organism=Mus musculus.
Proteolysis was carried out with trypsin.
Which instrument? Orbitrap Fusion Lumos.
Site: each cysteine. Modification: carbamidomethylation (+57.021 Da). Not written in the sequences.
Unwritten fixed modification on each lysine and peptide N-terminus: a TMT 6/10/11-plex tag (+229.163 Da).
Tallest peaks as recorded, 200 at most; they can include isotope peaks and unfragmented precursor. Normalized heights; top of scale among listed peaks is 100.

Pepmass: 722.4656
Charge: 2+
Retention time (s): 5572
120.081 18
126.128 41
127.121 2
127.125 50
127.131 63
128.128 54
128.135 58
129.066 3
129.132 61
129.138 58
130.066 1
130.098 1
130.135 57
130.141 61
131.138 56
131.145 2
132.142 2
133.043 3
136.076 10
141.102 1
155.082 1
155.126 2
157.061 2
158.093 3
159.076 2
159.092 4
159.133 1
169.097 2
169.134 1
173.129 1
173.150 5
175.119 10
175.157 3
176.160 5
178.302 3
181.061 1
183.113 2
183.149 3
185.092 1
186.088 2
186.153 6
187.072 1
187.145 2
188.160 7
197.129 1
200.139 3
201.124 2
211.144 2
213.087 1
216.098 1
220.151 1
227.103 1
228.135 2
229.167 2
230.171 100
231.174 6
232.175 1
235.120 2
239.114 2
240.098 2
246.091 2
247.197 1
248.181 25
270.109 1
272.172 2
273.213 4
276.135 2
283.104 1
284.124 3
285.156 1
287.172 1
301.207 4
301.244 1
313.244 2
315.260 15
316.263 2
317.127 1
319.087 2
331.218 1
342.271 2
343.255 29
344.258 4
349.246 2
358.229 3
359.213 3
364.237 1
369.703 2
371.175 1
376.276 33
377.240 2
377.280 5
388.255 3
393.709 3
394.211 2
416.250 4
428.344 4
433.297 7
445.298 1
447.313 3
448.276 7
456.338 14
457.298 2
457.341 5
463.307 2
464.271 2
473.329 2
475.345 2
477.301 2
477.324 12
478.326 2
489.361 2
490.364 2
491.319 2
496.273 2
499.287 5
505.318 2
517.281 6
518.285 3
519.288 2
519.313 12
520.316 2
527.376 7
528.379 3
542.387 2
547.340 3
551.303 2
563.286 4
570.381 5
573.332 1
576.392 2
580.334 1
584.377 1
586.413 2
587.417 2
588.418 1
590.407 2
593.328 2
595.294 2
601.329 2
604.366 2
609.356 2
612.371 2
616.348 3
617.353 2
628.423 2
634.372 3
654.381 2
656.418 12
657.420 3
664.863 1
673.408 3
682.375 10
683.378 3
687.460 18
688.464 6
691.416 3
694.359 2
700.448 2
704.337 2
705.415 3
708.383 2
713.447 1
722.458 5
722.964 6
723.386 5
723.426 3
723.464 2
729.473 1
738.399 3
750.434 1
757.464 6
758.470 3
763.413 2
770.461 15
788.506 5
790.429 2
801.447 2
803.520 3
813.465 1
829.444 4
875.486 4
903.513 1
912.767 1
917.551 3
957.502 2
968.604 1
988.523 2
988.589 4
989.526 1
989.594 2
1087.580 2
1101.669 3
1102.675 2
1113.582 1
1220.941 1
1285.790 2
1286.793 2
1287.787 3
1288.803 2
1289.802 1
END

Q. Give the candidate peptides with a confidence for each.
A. LIAETPITK
Match probability: 0.99
Other possibilities: none

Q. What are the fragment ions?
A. 376.276 (y1) | 477.324 (y2) | 590.407 (y3) | 687.460 (y4) | 788.506 (y5) | 917.551 (y6) | 988.589 (y7) | 1101.669 (y8) | 343.255 (b1) | 456.338 (b2) | 527.376 (b3) | 656.418 (b4) | 757.464 (b5) | 315.260 (a1) | 428.344 (a2) | 628.423 (a4) | 729.473 (a5) | 722.458 (prec²⁺) | 230.171 (tag ion) | 126.128 (reporter ion) | 127.121 (reporter ion) | 127.125 (reporter ion) | 127.131 (reporter ion) | 128.128 (reporter ion) | 128.135 (reporter ion) | 129.132 (reporter ion) | 129.138 (reporter ion) | 130.135 (reporter ion) | 130.141 (reporter ion) | 131.138 (reporter ion) | 131.145 (reporter ion) | 132.142 (reporter ion 13C) | 231.174 (tag ion 13C) | 232.175 (tag ion 13C2) | 316.263 (a1 13C) | 344.258 (b1 13C) | 377.280 (y1 13C) | 457.341 (b2 13C) | 478.326 (y2 13C) | 528.379 (b3 13C) | 657.420 (b4 13C) | 688.464 (y4 13C) | 722.964 (prec²⁺ 13C) | 723.464 (prec²⁺ 13C2) | 758.470 (b5 13C) | 989.594 (y7 13C) | 1102.675 (y8 13C)